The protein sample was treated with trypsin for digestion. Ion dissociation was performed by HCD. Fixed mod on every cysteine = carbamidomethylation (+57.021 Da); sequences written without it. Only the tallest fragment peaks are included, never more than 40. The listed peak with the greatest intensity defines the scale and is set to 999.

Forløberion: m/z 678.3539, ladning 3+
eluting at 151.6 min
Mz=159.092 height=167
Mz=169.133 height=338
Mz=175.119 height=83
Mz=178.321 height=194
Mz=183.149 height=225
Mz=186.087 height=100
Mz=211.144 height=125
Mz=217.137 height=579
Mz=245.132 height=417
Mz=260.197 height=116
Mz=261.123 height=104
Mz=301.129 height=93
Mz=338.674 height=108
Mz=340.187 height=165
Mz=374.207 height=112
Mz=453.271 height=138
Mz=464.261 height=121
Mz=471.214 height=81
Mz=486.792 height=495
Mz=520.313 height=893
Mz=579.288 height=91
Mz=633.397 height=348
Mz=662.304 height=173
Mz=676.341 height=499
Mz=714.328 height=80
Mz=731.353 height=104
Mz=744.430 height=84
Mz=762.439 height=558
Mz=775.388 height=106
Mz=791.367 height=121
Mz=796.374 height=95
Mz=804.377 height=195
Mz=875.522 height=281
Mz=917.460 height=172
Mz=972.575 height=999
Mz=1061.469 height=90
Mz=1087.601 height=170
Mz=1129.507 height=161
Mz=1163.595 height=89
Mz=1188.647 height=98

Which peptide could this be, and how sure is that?
LMVSNWNTDPLELPYLK (99%)

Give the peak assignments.
y2 260.197; y4 520.313; y5 633.397; y6 762.439; y7 875.522; y8 972.575; y8(2+) 486.792; y9 1087.601; y10 1188.647; b2 245.132; b6 731.353; b9 1061.469; y6-18 744.430; b6-17 714.328; a2 217.137; internal PL-28 183.149; internal PL 211.144; internal PY 261.123; internal NW 301.129; internal PLE 340.187; internal LPY 374.207; internal PLEL 453.271; Imm-W 159.092

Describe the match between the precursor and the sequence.
Using the theoretical m/z of 678.3519, one obtains an error of +2.9 ppm.

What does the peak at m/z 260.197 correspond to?
At m/z 260.197 the ion is y2, which denotes the last 2 residues (LK), charge 1+.

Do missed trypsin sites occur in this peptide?
Zero missed sites.

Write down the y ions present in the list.
y2, y4, y5, y6, y7, y8, y9 and y10.